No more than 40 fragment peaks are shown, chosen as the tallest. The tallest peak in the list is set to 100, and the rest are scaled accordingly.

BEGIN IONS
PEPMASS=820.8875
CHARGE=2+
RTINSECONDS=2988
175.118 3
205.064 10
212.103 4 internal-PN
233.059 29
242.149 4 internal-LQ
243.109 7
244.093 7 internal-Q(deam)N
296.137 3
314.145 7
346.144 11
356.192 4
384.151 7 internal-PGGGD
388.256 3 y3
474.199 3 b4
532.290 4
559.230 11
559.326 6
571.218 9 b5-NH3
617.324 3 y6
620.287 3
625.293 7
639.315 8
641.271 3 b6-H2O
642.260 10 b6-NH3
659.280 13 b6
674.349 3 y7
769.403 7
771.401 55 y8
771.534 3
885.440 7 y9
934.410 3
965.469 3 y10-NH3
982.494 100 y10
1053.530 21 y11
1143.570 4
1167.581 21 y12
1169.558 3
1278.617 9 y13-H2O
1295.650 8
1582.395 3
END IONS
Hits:
#1 C(cam)AIQ(deam)NAPNPGGGDLQK [0.99]
Modified residues: carbamidomethylation on C1 and deamidation on Q4 | Calculated mass: 1639.7624 Da | Bonds covered: 8 of 15 | Taxon: Homo sapiens | Residues whose order the peaks leave open: C1-Q4, G11-D13, L14-K16

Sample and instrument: In terms of species, the sample is from Homo sapiens. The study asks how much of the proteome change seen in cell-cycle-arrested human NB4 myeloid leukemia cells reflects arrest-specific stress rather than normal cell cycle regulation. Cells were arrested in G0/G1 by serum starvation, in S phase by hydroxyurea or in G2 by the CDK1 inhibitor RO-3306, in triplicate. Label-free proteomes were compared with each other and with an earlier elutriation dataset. Recorded for this sample: strain: NB4; material: cells; medium: RPMI-1640; method: label-free nanoLC-MS/MS, Q Exactive, Top10 HCD. Digested with trypsin. Dissociation method: HCD.